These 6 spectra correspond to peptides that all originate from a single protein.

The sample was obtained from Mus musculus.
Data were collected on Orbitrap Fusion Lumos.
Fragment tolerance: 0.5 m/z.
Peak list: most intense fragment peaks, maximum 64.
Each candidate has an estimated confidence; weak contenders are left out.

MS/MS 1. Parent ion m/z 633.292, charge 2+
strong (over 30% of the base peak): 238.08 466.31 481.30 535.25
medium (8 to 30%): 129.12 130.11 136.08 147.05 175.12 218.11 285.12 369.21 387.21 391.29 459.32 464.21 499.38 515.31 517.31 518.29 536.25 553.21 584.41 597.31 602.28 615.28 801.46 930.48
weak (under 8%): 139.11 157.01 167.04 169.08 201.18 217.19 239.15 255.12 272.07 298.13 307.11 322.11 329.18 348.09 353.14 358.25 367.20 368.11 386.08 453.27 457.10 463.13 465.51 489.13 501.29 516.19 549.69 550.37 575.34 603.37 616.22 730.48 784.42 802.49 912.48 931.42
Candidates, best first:
  S[Phospho]PAEAKSPAEAK (0.99)
Labelled peaks: 238.08 -> b_3-H3PO4; 584.41 -> parent-H3PO4++; 218.11 -> y_2; 515.31 -> y_5; 930.48 -> y_9; 147.05 -> y_1; 129.12 -> y_1-H2O; 801.46 -> y_8; 602.28 -> y_6; 367.20 -> b_4-H3PO4; 931.42 -> y_9 isotope; 167.04 -> b_2-H3PO4; 329.18 -> y_3-H2O; 501.29 -> y_10++; 201.18 -> y_2-NH3; 516.19 -> y_5 isotope; 730.48 -> y_7; 603.37 -> y_6 isotope; 784.42 -> y_8-NH3; 802.49 -> y_8 isotope; 912.48 -> y_9-H2O

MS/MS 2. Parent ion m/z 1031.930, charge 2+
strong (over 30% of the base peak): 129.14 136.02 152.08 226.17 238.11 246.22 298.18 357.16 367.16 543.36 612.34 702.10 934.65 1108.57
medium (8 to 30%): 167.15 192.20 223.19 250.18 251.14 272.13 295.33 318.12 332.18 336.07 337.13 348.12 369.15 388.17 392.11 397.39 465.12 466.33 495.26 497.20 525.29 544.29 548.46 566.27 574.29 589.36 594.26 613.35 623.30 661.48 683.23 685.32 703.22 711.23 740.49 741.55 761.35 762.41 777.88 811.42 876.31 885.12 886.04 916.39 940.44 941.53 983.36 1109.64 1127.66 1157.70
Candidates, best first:
  S[Phospho]PAEPKS[Phospho]PAEAKS[Phospho]PAEVK (0.99)
Labelled peaks: 238.11 -> b_3-H3PO4; 543.36 -> y_5; 612.34 -> y_6-H3PO4; 129.14 -> y_1-H2O; 367.16 -> b_4-H3PO4; 1108.57 -> y_11-H3PO4; 246.22 -> y_2; 613.35 -> y_6-H3PO4 isotope; 811.42 -> y_8-H3PO4; 940.44 -> y_9-H3PO4; 336.07 -> b_3; 167.15 -> b_2-H3PO4; 318.12 -> b_3-H2O; 740.49 -> y_7-H3PO4; 465.12 -> b_4; 525.29 -> y_5-H2O

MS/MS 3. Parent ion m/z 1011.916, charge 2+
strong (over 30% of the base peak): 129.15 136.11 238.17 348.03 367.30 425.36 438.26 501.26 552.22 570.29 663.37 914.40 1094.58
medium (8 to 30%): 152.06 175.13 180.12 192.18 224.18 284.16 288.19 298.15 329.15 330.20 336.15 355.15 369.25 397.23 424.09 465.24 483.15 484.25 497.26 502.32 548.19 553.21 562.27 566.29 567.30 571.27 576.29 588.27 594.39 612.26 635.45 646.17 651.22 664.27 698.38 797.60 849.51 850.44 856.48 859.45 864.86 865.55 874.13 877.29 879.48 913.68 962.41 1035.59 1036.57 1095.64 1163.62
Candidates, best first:
  S[Phospho]PAEAKS[Phospho]PAEVKS[Phospho]PGEAK (0.99)
Labelled peaks: 501.26 -> y_5; 570.29 -> y_6-H3PO4; 238.17 -> b_3-H3PO4; 129.15 -> y_1-H2O; 367.30 -> b_4-H3PO4; 438.26 -> b_5-H3PO4; 1094.58 -> y_11-H3PO4; 566.29 -> b_6-H3PO4; 336.15 -> b_3; 646.17 -> b_6-H2O; 329.15 -> y_3-H2O; 502.32 -> y_5 isotope; 698.38 -> y_7-H3PO4; 571.27 -> y_6-H3PO4 isotope; 465.24 -> b_4; 567.30 -> b_6-H3PO4 isotope; 797.60 -> y_8-H3PO4; 651.22 -> y_6-NH3

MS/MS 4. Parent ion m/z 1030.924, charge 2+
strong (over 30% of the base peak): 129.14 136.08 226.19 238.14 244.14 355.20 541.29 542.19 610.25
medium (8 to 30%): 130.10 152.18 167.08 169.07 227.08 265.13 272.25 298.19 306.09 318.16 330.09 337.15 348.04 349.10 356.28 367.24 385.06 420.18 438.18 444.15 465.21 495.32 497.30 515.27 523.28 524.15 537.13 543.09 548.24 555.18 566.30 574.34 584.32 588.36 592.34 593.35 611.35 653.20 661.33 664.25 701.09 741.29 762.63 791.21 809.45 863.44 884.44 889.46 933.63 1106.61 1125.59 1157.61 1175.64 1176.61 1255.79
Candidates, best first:
  S[Phospho]PAEPKS[Phospho]PAEAKS[Phospho]PAEPK (0.99)
Labelled peaks: 226.19 -> y_2-H2O; 244.14 -> y_2; 238.14 -> b_3-H3PO4; 129.14 -> y_1-H2O; 541.29 -> y_5; 610.25 -> y_6-H3PO4; 355.20 -> y_3-H2O; 367.24 -> b_4-H3PO4; 592.34 -> b_6-H3PO4; 809.45 -> y_8-H3PO4; 1106.61 -> y_11-H3PO4; 465.21 -> b_4; 611.35 -> y_6-H3PO4 isotope; 167.08 -> b_2-H3PO4; 356.28 -> y_3-H2O isotope; 863.44 -> y_15++; 523.28 -> y_5-H2O; 265.13 -> b_2; 318.16 -> b_3-H2O; 889.46 -> y_8-H2O; 444.15 -> y_4

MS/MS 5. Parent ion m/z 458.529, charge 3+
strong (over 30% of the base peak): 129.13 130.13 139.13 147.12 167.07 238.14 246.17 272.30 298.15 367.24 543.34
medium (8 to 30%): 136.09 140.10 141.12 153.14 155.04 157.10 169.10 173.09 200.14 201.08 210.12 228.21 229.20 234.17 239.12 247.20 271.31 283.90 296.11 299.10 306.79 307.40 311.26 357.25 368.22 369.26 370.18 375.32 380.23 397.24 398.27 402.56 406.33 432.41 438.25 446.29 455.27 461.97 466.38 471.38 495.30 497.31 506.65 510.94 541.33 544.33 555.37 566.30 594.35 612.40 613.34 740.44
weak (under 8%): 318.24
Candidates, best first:
  S[Phospho]PAEAKS[Phospho]PAEVK (0.99)
Labelled peaks: 129.13 -> y_1-H2O; 238.14 -> b_3-H3PO4; 543.34 -> y_5; 147.12 -> y_1; 246.17 -> y_2; 272.30 -> y_5++; 167.07 -> b_2-H3PO4; 367.24 -> b_7-H3PO4++ or b_4-H3PO4; 544.33 -> y_5 isotope; 446.29 -> y_4; 566.30 -> b_6-H3PO4; 357.25 -> y_3-H2O; 375.32 -> y_3; 438.25 -> b_5-H3PO4; 283.90 -> b_6-H3PO4++; 455.27 -> y_8++; 228.21 -> y_2-H2O; 318.24 -> b_3-H2O

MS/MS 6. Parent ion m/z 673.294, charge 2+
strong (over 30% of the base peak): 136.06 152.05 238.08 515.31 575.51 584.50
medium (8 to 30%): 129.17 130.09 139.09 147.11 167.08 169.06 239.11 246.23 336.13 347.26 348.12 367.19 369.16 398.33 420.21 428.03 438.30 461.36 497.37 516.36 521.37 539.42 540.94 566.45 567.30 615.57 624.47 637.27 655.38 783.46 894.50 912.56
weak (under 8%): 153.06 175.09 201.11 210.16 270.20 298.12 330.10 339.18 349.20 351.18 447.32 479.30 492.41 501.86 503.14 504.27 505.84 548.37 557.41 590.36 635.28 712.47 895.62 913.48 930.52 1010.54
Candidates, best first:
  S[Phospho]PAEAKS[Phospho]PATVK (0.99)
Labelled peaks: 238.08 -> b_3-H3PO4; 515.31 -> y_5; 584.50 -> y_6-H3PO4; 566.45 -> b_6-H3PO4; 129.17 -> y_1-H2O; 147.11 -> y_1; 624.47 -> parent-H3PO4++; 912.56 -> y_9-H3PO4; 246.23 -> y_2; 367.19 -> b_4-H3PO4; 347.26 -> y_3; 516.36 -> y_5 isotope; 567.30 -> b_6-H3PO4 isotope; 167.08 -> b_2-H3PO4; 438.30 -> b_5-H3PO4; 336.13 -> b_3; 783.46 -> y_8-H3PO4; 913.48 -> y_9-H3PO4 isotope; 501.86 -> b_10-H3PO4++; 492.41 -> y_10-H3PO4++; 712.47 -> y_7-H3PO4; 447.32 -> b_4-H2O; 1010.54 -> y_9; 330.10 -> y_3-NH3; 505.84 -> y_9++

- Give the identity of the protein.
  Neurofilament heavy polypeptide (Nefh, P19246).

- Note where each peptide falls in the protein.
  SPAEPKSPAEAKSPAEPK (565-582), SPAEAKSPAEAK (601-612), SPAEAKSPATVK (631-642), SPAEAKSPAEVK (667-678), SPAEAKSPAEVKSPGEAK (667-684), SPAEPKSPAEAKSPAEVK (685-702).

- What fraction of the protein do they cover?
  Coverage: 78 of 1090 residues, 7%.